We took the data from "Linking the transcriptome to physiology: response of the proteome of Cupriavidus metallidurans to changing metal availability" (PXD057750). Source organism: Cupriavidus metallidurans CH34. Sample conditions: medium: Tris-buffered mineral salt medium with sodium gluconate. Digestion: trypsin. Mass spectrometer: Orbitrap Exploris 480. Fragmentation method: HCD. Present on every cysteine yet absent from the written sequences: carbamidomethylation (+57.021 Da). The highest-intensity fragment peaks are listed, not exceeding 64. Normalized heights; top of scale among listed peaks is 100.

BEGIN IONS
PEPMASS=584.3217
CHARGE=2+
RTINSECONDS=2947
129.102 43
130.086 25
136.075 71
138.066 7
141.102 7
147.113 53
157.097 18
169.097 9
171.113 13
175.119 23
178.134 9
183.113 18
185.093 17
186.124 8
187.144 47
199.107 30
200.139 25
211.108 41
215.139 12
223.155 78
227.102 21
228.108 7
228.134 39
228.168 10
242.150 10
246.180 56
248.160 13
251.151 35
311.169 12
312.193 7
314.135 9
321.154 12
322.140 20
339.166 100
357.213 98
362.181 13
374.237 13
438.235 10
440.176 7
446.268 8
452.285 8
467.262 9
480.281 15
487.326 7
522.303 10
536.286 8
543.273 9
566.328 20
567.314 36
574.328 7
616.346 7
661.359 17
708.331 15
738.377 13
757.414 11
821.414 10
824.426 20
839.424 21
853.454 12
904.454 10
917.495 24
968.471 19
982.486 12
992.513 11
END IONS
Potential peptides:
* HIEGVGDLTVK | high, 99%
Calculated monoisotopic mass: 1166.6295 Da; Precursor error: -0.6 ppm; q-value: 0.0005; Taxon: Cupriavidus metallidurans; Order not shown by the fragments: H1-I2, E3-V5, G6-D7
Ion assignments:
y7-H2O++ 357.213
a2 223.155
y2 246.180
y1 147.113
y1-H2O 129.102
b2 251.151
y1-NH3 130.086
y9 917.495
b7 708.331
b3-H2O 362.181
b8 821.414
b9-H2O 904.454
b5 536.286